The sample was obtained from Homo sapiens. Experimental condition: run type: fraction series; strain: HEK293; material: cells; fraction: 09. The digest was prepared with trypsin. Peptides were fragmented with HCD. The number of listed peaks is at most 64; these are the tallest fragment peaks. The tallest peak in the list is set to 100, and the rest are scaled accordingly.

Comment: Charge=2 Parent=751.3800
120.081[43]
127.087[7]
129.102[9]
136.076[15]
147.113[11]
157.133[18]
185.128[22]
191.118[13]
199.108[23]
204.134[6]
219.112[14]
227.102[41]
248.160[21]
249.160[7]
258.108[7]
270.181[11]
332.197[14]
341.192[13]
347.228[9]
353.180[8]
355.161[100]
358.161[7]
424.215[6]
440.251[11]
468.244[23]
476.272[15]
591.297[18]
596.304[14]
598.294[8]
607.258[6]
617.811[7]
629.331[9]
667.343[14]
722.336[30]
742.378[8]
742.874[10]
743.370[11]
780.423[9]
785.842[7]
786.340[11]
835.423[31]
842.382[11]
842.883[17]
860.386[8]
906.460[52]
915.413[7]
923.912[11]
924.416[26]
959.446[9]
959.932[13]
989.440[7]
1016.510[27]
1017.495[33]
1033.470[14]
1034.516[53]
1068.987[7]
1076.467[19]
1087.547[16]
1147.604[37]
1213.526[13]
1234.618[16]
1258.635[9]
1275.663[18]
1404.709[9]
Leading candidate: PQ[+0.9840]QIQALMDEVTK [0.99]
Modified residues: deamidation on Q2
Precursor error: -2.6 ppm
Cleavages seen: 12 of 12
From protein: Methionine--tRNA ligase, cytoplasmic (MARS1, P56192)
Taxon: Homo sapiens
Measured neutral mass: 1500.745 Da
Order not shown by the fragments: none
Peak identities: y1-18 129.102, y1 147.113, int. AL-28 157.133, int. AL 185.128, a2 199.108, b2 227.102, y2 248.160, int. Q[+0.9840]Q 258.108, y3 347.228, b3 355.161, a4 440.251, b4 468.244, y4 476.272, y5 591.297, b5 596.304, y11-18^2 629.331, b6 667.343, y6 722.336, p-18^2 742.378, p-17^2 742.874, p-17^2 M+1 743.370, b7 780.423, y7 835.423, y8 906.460, y9-18 1016.510, y9-17 1017.495, y9 1034.516, y10 1147.604, y11-17 1258.635, y11 1275.663, y12 1404.709